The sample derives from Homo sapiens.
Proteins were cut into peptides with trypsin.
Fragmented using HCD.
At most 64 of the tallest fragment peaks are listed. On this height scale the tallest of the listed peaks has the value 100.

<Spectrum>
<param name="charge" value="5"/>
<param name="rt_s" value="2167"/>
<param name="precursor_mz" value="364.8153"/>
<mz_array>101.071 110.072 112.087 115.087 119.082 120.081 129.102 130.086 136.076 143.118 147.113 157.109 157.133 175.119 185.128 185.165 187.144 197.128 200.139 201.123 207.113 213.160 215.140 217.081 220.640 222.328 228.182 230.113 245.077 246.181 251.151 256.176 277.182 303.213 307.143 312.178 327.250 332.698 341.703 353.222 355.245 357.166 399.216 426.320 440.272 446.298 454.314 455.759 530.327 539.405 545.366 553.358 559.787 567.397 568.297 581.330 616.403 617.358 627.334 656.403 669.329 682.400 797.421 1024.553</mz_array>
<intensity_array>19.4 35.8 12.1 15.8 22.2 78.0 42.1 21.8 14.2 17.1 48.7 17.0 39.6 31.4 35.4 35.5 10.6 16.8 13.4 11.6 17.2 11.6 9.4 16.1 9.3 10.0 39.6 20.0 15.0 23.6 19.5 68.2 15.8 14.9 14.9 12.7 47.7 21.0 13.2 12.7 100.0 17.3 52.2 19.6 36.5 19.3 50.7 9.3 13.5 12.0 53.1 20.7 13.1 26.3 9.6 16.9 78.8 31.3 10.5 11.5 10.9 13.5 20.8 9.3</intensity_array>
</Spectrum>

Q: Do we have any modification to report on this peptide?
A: No modification to report.

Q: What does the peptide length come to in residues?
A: Number of residues: 15.

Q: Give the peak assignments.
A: 147.113: y1 | 303.213: y2 | 440.272: y3 | 220.640: y3++ | 553.358: y4 | 277.182: y4++ | 682.400: y5 | 341.703: y5++ | 797.421: y6 | 399.216: y6++ | 455.759: y7++ | 1024.553: y8 | 627.334: y10++ | 256.176: b2 | 355.245: b3 | 454.314: b4 | 567.397: b5 | 129.102: y1-H2O | 130.086: y1-NH3 | 332.698: y5-H2O++ | 568.297: y9-NH3++ | 120.081: b2-NH3++ | 228.182: a2 | 327.250: a3 | 426.320: a4 | 539.405: a5 | 185.165: int(VI-CO) | 187.144: int(IT-CO) | 197.128: int(IT-H2O) | 213.160: int(VI) | 215.140: int(IT) | 217.081: int(DE-CO) | 230.113: int(TQ) | 245.077: int(DE) | 251.151: int(LH) | 101.071: immonium Q | 110.072: immonium H | 112.087: immonium R-NH3

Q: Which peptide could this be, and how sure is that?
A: RVVVITQNIDELHRK (prob. 0.99)

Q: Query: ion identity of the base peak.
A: The m/z 355.245 peak is b3, meaning the first 3 residues (RVV), charge 1+.

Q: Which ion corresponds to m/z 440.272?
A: The m/z 440.272 peak is y3, meaning the last 3 residues (HRK), charge 1+.

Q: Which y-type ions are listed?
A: y1, y2, y3, y4, y5, y6, y7, y8 and y10.